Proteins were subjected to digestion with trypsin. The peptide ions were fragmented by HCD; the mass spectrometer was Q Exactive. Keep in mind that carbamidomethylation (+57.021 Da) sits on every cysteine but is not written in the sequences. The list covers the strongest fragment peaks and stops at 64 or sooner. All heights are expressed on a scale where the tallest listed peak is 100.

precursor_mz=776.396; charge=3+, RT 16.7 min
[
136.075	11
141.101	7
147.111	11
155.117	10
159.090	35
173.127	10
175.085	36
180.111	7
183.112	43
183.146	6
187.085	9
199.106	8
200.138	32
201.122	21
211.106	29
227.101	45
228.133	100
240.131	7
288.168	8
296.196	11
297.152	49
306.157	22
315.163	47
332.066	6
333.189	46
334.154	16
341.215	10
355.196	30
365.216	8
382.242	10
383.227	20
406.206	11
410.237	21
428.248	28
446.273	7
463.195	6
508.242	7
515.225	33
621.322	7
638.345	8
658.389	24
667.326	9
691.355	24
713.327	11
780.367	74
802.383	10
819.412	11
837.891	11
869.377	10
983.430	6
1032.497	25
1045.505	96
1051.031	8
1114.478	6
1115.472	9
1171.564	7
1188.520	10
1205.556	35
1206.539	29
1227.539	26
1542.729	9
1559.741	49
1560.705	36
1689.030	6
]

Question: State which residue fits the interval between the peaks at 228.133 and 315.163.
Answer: The difference is 87.030, which corresponds to serine (S), residue mass 87.032.

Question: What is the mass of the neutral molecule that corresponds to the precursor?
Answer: Neutral mass: 2326.166 Da; formula: (m/z − 1.00728) × 3.

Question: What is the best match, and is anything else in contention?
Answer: LNSLLNIPEKCPEQGGMIWK
Estimated confidence: 0.99

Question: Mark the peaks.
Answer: 228.133 = b2, 1045.505 = y9, 780.367 = y13^2+, 297.152 = b3-H2O, 1559.741 = y13, 315.163 = b3, 333.189 = y2, 227.101 = int PE, 183.112 = int SL-H2O, 159.090 = immonium W, 515.225 = int PEKC, 200.138 = a2, 355.196 = int PEK, 211.106 = b2-NH3, 428.248 = b4, 691.355 = y6, 201.122 = int SL, 410.237 = b4-H2O, 819.412 = y7, 147.111 = y1, 173.127 = int SL-CO, 802.383 = y7-NH3, 1188.520 = y10-NH3, 341.215 = int LLN, 667.326 = y11^2+, 638.345 = b6-NH3, 199.106 = int PE-CO, 446.273 = y3

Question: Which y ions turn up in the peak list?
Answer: y1, y2, y3, y6, y7, y9, y11 and y13.

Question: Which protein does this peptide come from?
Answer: C1GALT1-specific chaperone 1 (C1GALT1C1, Q96EU7), residues 197 to 216.